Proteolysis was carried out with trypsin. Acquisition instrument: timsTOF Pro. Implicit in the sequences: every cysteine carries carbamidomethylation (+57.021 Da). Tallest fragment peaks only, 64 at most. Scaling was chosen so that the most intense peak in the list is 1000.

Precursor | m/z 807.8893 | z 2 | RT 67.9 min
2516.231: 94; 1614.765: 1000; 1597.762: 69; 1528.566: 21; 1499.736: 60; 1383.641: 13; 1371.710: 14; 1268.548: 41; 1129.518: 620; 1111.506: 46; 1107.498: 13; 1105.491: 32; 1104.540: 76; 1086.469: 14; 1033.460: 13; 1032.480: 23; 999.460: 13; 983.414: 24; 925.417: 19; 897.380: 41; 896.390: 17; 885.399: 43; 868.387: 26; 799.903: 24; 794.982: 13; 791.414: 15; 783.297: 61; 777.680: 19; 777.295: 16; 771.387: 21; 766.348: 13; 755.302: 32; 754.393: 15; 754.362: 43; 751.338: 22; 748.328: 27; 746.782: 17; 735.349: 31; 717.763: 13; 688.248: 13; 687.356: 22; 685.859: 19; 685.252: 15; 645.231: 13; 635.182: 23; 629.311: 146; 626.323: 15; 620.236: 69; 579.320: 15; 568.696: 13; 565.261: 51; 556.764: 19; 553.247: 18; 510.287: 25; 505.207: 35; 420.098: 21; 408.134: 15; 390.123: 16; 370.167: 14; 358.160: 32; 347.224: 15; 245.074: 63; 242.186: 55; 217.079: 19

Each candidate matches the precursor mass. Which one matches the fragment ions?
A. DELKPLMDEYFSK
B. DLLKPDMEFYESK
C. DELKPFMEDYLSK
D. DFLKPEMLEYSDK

C, sequence DELKPFMEDYLSK. Matched b and y fragment ions: 8 for A, 1 for B, 15 for C and 4 for D.

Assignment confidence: 99%
Peak annotations: 347.22 (y3); 510.29 (y4); 754.36 (y6); 885.40 (y7); 1032.48 (y8); 1129.52 (y9); 565.26 (y9(2+)); 629.31 (y10(2+)); 685.86 (y11(2+)); 1499.74 (y12); 245.07 (b2); 358.16 (b3); 1105.49 (b9); 553.25 (b9(2+)); 1268.55 (b10); 868.39 (y7-NH3); 1111.51 (y9-H2O); 217.08 (a2); 1614.77 (parent); 505.21 (int PFME); 620.24 (int PFMED); 783.30 (int PFMEDY)